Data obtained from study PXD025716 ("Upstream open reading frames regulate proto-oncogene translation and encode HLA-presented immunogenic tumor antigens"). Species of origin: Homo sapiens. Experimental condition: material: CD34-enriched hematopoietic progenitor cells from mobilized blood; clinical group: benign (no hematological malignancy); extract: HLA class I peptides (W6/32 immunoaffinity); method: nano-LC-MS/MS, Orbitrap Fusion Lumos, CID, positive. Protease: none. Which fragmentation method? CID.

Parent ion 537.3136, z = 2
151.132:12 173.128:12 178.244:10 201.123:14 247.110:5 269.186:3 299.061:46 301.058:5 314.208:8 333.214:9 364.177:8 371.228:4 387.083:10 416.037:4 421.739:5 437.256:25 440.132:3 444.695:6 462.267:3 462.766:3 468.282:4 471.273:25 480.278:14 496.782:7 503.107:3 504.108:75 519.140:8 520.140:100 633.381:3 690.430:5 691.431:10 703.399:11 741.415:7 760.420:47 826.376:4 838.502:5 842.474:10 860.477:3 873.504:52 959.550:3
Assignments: 333.21 [y3 +SVK] | 703.40 [y7] | 760.42 [y8 +G] | 873.50 [y9 +L] | 437.26 [y9 2+] | 201.12 [b2 +SL] | 314.21 [b3 +L] | 371.23 [b4 +G] | 741.42 [b8] | 173.13 [a2]
Proposed sequence: SLLGGDVVSVK
Posterior probability: 90%
PTMs: none
Chemical formula: C47H84N12O16
Matched intensity: 32%
Bond coverage: 4 of 10
Protein match: TSC22 domain family protein 3 (TSC22D3, Q99576)
Location: 27-37
Neutral mass: 1072.613 Da
Order not shown by the fragments: S1-L2, G5-V8, S9-K11